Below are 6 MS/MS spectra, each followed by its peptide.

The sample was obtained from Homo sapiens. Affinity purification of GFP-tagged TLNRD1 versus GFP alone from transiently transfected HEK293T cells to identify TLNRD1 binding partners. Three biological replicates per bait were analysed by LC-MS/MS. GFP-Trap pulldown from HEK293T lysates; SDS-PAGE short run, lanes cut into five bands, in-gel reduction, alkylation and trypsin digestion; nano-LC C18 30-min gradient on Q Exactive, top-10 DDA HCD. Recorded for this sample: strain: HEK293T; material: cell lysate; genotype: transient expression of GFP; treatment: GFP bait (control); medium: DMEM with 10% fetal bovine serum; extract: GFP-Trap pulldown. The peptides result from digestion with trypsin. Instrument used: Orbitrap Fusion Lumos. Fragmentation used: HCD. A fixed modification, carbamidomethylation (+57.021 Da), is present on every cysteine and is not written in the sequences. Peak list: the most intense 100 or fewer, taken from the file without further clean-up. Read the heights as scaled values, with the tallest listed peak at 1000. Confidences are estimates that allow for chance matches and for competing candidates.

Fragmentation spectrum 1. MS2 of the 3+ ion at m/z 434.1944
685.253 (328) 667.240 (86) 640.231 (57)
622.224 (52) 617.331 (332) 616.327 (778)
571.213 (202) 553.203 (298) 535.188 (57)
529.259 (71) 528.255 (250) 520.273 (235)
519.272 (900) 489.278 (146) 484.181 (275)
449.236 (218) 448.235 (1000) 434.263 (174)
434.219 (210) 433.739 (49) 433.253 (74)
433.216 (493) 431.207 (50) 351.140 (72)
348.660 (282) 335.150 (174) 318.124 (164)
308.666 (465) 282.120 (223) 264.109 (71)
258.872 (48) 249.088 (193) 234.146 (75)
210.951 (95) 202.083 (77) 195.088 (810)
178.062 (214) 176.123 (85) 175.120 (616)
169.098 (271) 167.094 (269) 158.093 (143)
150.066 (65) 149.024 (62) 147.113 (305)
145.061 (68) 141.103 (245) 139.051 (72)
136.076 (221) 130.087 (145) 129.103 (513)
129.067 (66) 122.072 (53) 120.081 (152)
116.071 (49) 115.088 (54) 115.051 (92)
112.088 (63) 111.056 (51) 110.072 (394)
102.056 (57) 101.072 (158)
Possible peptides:
1) GHSSDSNPAICR: 0.99
Calculated monoisotopic mass: 1299.5626 Da
Precursor mass error: -0.9 ppm
Organism: Homo sapiens
Stretches of unproven order: G1-H2, S4-D5
Peaks accounted for: 110.072 is imm(H), 112.088 is imm(R-17), 141.103 is internal-PA-28, 158.093 is y(1)-17, 167.094 is a(2), 169.098 is internal-PA, 175.120 is y(1), 176.123 is y(1)+i, 195.088 is b(2), 202.083 is internal-SN, 264.109 is b(3)-18, 282.120 is b(3), 308.666 is y(5)(2+), 318.124 is y(2)-17, 335.150 is y(2), 351.140 is b(4)-18, 431.207 is y(3)-17, 448.235 is y(3), 449.236 is y(3)+i, 484.181 is b(5), 519.272 is y(4), 520.273 is y(4)+i, 553.203 is b(6)-18, 571.213 is b(6), 616.327 is y(5), 617.331 is y(5)+i, 667.240 is b(7)-18, 685.253 is b(7)

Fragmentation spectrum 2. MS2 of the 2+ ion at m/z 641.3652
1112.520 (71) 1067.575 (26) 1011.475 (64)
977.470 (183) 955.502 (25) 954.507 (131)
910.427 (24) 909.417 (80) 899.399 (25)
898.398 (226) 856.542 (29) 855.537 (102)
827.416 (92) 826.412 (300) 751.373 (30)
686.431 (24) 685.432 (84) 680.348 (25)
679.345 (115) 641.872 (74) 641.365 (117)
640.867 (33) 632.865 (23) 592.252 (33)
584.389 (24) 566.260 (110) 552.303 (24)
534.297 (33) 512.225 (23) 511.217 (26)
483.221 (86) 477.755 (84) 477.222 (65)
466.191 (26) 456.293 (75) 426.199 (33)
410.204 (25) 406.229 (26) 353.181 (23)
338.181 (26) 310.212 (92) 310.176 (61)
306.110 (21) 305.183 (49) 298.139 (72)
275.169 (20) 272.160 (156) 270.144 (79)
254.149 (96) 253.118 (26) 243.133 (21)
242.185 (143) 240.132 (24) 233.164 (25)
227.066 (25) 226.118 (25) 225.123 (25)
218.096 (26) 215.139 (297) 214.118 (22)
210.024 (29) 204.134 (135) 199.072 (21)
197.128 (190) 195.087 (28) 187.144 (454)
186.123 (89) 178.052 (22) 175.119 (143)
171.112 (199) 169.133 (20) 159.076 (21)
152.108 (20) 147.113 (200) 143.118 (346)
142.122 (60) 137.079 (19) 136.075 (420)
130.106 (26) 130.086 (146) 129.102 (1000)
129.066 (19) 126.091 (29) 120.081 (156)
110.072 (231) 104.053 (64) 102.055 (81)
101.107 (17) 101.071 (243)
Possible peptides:
1) LTLKFICTTGK: 0.99
Calculated monoisotopic mass: 1280.7162 Da
Precursor mass error: -0.3 ppm
Organism: Aequorea victoria
Stretches of unproven order: L1-T2
Peaks accounted for: 101.107 is imm(K), 120.081 is imm(F), 129.102 is y(1)-18, 130.086 is y(1)-17, 130.106 is y(1)-18+i, 147.113 is y(1), 186.123 is y(2)-18, 187.144 is a(2), 197.128 is b(2)-18, 204.134 is y(2), 215.139 is b(2), 305.183 is y(3), 310.212 is b(3)-18, 406.229 is y(4), 477.755 is y(8)(2+), 534.297 is y(9)(2+), 566.260 is y(5), 641.365 is parent(2+), 641.872 is parent(2+)+i, 679.345 is y(6), 680.348 is y(6)+i, 826.412 is y(7), 827.416 is y(7)+i, 954.507 is y(8)

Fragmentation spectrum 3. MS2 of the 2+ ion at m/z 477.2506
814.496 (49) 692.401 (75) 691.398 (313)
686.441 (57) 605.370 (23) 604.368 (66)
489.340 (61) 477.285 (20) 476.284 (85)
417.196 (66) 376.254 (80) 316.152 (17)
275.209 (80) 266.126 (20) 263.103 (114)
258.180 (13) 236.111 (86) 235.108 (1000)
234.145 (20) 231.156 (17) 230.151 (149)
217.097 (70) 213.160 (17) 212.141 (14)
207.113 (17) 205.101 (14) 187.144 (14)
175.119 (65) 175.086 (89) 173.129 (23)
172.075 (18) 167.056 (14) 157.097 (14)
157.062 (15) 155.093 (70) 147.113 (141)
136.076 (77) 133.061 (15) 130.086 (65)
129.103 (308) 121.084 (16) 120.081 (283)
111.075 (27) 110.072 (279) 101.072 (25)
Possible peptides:
1) DFSDITKK: 0.99
Calculated monoisotopic mass: 952.4866 Da
Precursor mass error: +0.1 ppm
Organism: Homo sapiens
Stretches of unproven order: D1-F2
Peaks accounted for: 120.081 is imm(F), 121.084 is imm(F)+i, 129.103 is y(1)-18, 130.086 is y(1)-17, 147.113 is y(1), 212.141 is internal-TK-18, 230.151 is internal-TK, 231.156 is internal-TK+i, 235.108 is a(2), 236.111 is a(2)+i, 258.180 is y(2)-17, 263.103 is b(2), 275.209 is y(2), 316.152 is internal-SDI, 376.254 is y(3), 417.196 is internal-SDIT, 489.340 is y(4), 604.368 is y(5), 605.370 is y(5)+i, 691.398 is y(6), 692.401 is y(6)+i

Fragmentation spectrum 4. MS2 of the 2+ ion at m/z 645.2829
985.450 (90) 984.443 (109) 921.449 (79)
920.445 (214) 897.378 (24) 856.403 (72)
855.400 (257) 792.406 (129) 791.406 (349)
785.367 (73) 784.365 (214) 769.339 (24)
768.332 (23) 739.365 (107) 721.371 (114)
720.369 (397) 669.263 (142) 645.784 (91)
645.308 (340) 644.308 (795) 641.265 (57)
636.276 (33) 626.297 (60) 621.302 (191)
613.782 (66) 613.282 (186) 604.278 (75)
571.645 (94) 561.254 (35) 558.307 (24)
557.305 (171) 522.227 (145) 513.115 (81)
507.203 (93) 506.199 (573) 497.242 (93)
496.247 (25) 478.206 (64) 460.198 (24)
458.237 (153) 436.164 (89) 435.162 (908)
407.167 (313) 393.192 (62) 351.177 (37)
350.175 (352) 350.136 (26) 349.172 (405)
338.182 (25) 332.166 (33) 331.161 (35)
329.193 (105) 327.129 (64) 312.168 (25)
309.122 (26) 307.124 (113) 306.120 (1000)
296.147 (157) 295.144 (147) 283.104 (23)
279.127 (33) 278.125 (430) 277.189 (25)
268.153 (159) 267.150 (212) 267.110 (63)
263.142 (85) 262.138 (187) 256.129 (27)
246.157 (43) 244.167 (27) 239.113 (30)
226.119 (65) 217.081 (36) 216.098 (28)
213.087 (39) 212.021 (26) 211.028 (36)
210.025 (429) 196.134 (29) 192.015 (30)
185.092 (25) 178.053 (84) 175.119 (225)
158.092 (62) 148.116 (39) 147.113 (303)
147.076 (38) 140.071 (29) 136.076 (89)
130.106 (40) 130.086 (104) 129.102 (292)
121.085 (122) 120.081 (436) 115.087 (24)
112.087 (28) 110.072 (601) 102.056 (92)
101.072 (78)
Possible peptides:
1) (-17.03)-QGHEAYVEM(+15.99)AR: 0.99
Calculated monoisotopic mass: 1288.5506 Da
Precursor mass error: +0.5 ppm
Organism: Homo sapiens
Stretches of unproven order: Q1-G2
Peaks accounted for: 101.072 is imm(Q), 102.056 is imm(E), 110.072 is imm(H), 112.087 is imm(R-17), 136.076 is imm(Y), 158.092 is y(1)-17, 175.119 is y(1), 239.113 is internal-HE-28, 246.157 is y(2), 263.142 is internal-YV, 267.110 is internal-HE, 278.125 is a(3), 279.127 is a(3)+i, 306.120 is b(3), 307.124 is b(3)+i, 329.193 is y(3)-64, 393.192 is y(3), 407.167 is a(4), 435.162 is b(4), 436.164 is b(4)+i, 458.237 is y(4)-64, 478.206 is a(5), 506.199 is b(5), 507.203 is b(5)+i, 522.227 is y(4), 557.305 is y(5)-64, 558.307 is y(5)-64+i, 561.254 is y(9)(2+), 604.278 is y(5)-17, 613.282 is parent-64(2+), 613.782 is parent-64(2+)+i, 621.302 is y(5), 636.276 is parent-18(2+), 641.265 is a(6), 669.263 is b(6), 720.369 is y(6)-64, 721.371 is y(6)-64+i, 768.332 is b(7), 784.365 is y(6), 785.367 is y(6)+i, 791.406 is y(7)-64, 792.406 is y(7)-64+i, 855.400 is y(7), 856.403 is y(7)+i, 897.378 is b(8), 920.445 is y(8)-64, 921.449 is y(8)-64+i, 984.443 is y(8), 985.450 is y(8)+i

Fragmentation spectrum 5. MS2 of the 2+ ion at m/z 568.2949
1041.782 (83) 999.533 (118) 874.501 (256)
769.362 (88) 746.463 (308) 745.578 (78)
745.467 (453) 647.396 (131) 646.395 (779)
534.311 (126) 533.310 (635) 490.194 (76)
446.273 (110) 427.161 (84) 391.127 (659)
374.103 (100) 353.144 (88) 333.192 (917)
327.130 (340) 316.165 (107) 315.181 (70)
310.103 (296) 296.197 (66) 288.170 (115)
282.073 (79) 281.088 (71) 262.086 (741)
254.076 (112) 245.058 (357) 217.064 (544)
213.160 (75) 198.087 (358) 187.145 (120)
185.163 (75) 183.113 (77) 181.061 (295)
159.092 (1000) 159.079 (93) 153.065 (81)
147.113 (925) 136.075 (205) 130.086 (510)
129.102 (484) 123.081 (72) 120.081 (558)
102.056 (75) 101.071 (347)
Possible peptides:
1) M(+15.99)NEVISLWK: 0.99
Calculated monoisotopic mass: 1134.5743 Da
Precursor mass error: +0.8 ppm
Organism: Homo sapiens
Stretches of unproven order: M1-N2
Peaks accounted for: 102.056 is imm(E), 129.102 is y(1)-18, 130.086 is y(1)-17, 147.113 is y(1), 159.092 is imm(W), 185.163 is internal-VI-28, 198.087 is b(2)-64, 213.160 is internal-VI, 245.058 is b(2)-17, 262.086 is b(2), 315.181 is y(5)-17(2+), 316.165 is y(2)-17, 327.130 is b(3)-64, 333.192 is y(2), 374.103 is b(3)-17, 391.127 is b(3), 446.273 is y(3), 490.194 is b(4), 533.310 is y(4), 534.311 is y(4)+i, 646.395 is y(5), 647.396 is y(5)+i, 745.467 is y(6), 874.501 is y(7)

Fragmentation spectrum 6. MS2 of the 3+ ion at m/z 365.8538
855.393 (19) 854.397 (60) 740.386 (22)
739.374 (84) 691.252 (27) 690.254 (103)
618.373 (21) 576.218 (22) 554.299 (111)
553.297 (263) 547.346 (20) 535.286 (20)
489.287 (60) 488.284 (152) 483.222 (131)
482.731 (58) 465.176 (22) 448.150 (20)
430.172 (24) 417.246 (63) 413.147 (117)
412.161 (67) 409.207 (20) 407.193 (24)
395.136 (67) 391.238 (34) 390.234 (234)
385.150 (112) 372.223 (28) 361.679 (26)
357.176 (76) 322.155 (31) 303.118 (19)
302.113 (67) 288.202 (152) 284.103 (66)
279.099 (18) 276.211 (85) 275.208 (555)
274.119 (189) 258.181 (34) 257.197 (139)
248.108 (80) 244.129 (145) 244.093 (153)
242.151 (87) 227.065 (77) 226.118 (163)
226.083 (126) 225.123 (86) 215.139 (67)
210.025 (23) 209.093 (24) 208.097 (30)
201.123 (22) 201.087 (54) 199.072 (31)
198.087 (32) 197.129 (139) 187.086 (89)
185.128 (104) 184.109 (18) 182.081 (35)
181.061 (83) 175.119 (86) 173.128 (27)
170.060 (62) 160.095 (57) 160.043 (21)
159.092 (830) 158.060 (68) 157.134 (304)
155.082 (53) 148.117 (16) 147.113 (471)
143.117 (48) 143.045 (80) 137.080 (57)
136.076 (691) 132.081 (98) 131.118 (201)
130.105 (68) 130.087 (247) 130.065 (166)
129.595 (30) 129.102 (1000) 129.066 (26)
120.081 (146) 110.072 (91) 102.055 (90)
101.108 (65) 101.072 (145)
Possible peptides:
1) IQDWYDKK: 0.99
Calculated monoisotopic mass: 1094.5397 Da
Precursor mass error: -0.1 ppm
Organism: Homo sapiens
Stretches of unproven order: I1-Q2
Peaks accounted for: 101.072 is imm(Q), 101.108 is imm(K), 129.102 is y(1)-18, 129.595 is y(2)-17(2+), 130.087 is y(1)-17, 136.076 is imm(Y), 137.080 is imm(Y)+i, 147.113 is y(1), 148.117 is y(1)+i, 159.092 is imm(W), 160.095 is imm(W)+i, 225.123 is b(2)-17, 242.151 is b(2), 244.093 is internal-QD, 244.129 is internal-DK, 257.197 is y(2)-18, 258.181 is y(2)-17, 274.119 is internal-DW-28, 275.208 is y(2), 276.211 is y(2)+i, 279.099 is internal-YD, 302.113 is internal-DW, 303.118 is internal-DW+i, 357.176 is b(3), 361.679 is y(5)-17(2+), 372.223 is y(3)-18, 390.234 is y(3), 391.238 is y(3)+i, 407.193 is internal-YDK, 430.172 is internal-QDW, 465.176 is internal-DWY, 482.731 is y(7)-18(2+), 483.222 is y(7)-17(2+), 535.286 is y(4)-18, 553.297 is y(4), 554.299 is y(4)+i, 739.374 is y(5), 854.397 is y(6), 855.393 is y(6)+i